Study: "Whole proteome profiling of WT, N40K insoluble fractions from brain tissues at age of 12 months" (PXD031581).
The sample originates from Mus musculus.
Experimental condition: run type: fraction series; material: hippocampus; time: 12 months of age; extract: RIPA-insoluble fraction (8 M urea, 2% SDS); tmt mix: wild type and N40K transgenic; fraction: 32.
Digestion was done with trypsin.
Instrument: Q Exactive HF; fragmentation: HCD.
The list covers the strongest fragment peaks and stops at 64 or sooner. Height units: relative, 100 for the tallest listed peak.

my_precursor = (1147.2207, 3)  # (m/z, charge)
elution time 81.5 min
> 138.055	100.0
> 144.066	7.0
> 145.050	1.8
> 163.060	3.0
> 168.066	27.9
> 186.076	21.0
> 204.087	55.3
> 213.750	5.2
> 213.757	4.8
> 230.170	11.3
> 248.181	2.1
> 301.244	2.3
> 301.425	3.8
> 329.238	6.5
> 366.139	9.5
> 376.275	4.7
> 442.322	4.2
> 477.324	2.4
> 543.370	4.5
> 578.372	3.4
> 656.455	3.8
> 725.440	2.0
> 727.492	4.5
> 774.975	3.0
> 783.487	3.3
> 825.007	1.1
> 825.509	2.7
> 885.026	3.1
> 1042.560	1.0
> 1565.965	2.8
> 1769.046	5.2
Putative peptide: [TMT6plex]-VLTLANFTTK[TMT6plex] with an N-glycan of about 1874 Da, composition not settled (confidence 90%)
Measured neutral mass: 3438.640 Da
Annotated peaks: 376.275 -> y1, 477.324 -> y2, 578.372 -> y3, 725.440 -> y4, 329.238 -> b1, 442.322 -> b2, 543.370 -> b3, 656.455 -> b4, 727.492 -> b5, 301.244 -> a1, 138.055 -> ox HexNAc fragment, 144.066 -> ox HexNAc fragment, 168.066 -> ox HexNAc-2H2O, 186.076 -> ox HexNAc-H2O, 204.087 -> ox HexNAc, 366.139 -> ox HexHexNAc, 783.487 -> Y0²⁺, 885.026 -> Y1²⁺, 1565.965 -> Y0, 1769.046 -> Y1, 230.170 -> tag ion